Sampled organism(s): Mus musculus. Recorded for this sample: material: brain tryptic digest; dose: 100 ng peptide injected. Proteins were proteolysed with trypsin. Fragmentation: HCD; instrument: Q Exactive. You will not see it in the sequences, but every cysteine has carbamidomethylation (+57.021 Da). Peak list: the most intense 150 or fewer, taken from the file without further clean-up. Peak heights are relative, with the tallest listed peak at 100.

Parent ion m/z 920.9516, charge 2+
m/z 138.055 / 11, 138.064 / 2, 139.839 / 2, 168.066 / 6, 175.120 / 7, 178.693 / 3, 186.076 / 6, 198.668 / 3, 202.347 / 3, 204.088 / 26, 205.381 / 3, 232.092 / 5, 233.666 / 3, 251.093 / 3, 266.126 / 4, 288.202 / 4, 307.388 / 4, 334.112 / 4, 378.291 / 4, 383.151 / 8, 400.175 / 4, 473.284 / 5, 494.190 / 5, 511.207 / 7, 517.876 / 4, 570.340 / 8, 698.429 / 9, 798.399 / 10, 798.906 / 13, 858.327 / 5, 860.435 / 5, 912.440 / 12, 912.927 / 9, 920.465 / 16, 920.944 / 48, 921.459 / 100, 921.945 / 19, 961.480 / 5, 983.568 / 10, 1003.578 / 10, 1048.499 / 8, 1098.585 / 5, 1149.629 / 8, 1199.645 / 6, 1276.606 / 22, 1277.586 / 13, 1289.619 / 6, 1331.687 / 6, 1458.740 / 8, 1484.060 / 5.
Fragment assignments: 175.120 y1, 288.202 y2, 383.151 b3, 473.284 y4, 494.190 b4-NH3, 511.207 b4, 570.340 y5, 698.429 y6, 798.399 y14^2+, 798.906 y14^2+ iso1, 858.327 b7, 912.440 p-NH3^2+, 920.944 p^2+, 983.568 y9, 1098.585 y10, 1199.645 y11, 1458.740 y13
Assignment: NMHQMTDGLDKPGQIR
Assignment confidence: very strong
Mods: none; Elemental formula: C75H125N25O25S2; Calculated monoisotopic mass: 1839.8720 Da; Matched intensity: 33%; Cleavages seen: 11 of 15; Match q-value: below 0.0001; Neutral mass: 1839.889 Da; Residues whose order the peaks leave open: N1-M2, G8-D10, G13-Q14